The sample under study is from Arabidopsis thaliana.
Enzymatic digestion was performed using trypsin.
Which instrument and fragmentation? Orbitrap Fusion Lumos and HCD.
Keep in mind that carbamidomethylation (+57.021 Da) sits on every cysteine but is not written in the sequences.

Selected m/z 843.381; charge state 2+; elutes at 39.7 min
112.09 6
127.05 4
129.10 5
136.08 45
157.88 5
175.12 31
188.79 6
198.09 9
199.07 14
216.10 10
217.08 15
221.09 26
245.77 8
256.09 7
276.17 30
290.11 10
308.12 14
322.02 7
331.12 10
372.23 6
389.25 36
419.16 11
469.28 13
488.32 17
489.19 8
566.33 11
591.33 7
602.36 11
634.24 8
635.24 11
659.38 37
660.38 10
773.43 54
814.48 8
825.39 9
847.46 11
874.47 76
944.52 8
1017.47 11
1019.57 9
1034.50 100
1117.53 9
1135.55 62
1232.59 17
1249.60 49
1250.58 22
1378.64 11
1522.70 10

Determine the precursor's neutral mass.
1684.747 Da, obtained as 2 × (m/z − 1.00728).

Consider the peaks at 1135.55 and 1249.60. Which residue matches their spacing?
Gap: 114.05 | Match: asparagine (N) | Residue mass: 114.04

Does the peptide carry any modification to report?
No, none.

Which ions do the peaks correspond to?
112.09 is imm(R-NH3), 136.08 is imm(Y), 175.12 is y1, 198.09 is internal NT-H2O, 199.07 is internal SE-H2O, 216.10 is internal NT, 217.08 is internal SE, 221.09 is b2, 276.17 is y2, 290.11 is b3-H2O, 308.12 is b3, 331.12 is internal SEN, 389.25 is y3, 419.16 is b4-H2O, 488.32 is y4, 602.36 is y5, 659.38 is y6, 773.43 is y7, 874.47 is y8, 1017.47 is y9-NH3, 1034.50 is y9, 1117.53 is y10-H2O, 1135.55 is y10, 1249.60 is y11, 1378.64 is y12, 1522.70 is y14

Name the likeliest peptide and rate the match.
* YGSENTCTNGNVLTR - 0.99

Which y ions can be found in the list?
y1, y2, y3, y4, y5, y6, y7, y8, y9, y10, y11, y12 and y14.

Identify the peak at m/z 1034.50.
Assignment for m/z 1034.50: y9, i.e. the last 9 residues (CTNGNVLTR), charge 1+.

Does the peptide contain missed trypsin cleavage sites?
Zero.

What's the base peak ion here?
m/z 1034.50: y9, the last 9 residues (CTNGNVLTR), charge 1+.